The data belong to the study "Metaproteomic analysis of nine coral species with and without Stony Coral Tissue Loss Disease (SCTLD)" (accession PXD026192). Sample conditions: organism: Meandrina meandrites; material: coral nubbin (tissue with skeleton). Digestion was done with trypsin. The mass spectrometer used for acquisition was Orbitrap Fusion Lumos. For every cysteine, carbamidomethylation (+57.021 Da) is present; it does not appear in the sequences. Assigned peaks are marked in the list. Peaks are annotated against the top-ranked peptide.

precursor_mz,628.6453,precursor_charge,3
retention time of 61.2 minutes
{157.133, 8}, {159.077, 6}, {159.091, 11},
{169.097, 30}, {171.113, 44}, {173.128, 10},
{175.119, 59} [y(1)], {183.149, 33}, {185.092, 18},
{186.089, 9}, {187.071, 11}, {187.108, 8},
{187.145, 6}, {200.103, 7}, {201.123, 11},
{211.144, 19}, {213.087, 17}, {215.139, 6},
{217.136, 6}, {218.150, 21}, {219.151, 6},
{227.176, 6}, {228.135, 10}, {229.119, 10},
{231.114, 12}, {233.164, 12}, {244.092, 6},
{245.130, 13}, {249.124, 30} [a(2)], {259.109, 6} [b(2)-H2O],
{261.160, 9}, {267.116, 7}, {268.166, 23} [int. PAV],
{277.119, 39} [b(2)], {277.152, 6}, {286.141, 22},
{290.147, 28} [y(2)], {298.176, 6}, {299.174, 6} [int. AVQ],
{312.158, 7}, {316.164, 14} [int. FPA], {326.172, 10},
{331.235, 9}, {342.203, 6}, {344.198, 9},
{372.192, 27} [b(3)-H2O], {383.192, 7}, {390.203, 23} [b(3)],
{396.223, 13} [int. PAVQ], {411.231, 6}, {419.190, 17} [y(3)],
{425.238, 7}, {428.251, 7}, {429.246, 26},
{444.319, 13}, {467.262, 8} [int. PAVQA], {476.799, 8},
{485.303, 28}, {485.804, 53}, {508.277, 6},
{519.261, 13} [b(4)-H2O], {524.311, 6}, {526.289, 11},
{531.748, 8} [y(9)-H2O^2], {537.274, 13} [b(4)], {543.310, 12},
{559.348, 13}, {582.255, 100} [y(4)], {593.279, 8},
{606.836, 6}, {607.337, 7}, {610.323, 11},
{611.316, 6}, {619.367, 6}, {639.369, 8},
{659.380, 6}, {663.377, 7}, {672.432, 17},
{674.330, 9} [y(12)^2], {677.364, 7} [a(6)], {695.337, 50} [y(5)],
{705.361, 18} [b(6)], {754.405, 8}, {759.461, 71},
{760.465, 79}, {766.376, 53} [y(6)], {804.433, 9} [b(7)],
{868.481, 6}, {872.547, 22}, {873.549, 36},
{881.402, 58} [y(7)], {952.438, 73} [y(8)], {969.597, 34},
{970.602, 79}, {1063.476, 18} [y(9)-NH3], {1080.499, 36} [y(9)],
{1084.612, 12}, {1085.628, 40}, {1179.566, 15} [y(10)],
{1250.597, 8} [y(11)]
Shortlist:
1. EFIFPAVQAN[+0.9840]AIYEDR: 99%
Calculated mass: 1882.9101 Da
Precursor mass error: +2.1 ppm
Intensity explained: 41%
Backbone bonds with an ion: 14 of 15
Observed mass: 1882.914 Da
Residues the ladder does not order: E1-F2